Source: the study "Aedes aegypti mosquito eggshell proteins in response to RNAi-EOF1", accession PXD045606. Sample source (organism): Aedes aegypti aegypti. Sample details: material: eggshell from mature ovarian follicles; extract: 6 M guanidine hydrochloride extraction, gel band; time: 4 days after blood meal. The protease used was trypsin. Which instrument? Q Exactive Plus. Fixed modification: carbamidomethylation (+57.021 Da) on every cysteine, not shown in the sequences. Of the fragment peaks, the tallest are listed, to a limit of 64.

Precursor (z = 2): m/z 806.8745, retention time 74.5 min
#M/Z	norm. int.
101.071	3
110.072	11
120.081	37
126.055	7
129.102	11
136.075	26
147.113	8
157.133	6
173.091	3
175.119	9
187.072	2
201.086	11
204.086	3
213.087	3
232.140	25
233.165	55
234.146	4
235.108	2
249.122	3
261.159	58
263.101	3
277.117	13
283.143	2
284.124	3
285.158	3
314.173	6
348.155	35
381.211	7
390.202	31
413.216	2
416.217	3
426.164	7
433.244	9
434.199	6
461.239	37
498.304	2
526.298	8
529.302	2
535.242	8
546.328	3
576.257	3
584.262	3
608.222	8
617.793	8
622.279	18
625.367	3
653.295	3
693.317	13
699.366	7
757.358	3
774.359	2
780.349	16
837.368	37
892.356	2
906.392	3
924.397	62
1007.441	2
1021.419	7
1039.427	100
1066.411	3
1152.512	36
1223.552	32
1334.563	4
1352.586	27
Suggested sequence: IFEAIDSGSASTSDGR
Assignment confidence: 99%
Monoisotopic mass: 1611.7376 Da
Mass error: -2.0 ppm
Intensity explained: 79%
Measured neutral mass: 1611.734 Da
Annotated peaks:
- 175.12: y_1+
- 232.14: y_2+
- 434.20: y_4+
- 535.24: y_5+
- 622.28: y_6+
- 693.32: y_7+
- 780.35: y_8+
- 837.37: y_9+
- 924.40: y_10+
- 1039.43: y_11+
- 1152.51: y_12+
- 1223.55: y_13+
- 1352.59: y_14+
- 261.16: b_2+
- 390.20: b_3+
- 461.24: b_4+
- 906.39: y_10-H2O+
- 1021.42: y_11-H2O+
- 233.17: a_2+
- 433.24: a_4+
- 173.09: internal EA-CO
- 201.09: internal EA
- 249.12: internal FE-CO
- 277.12: internal FE
- 314.17: internal EAI
- 348.16: internal FEA
- 120.08: F immonium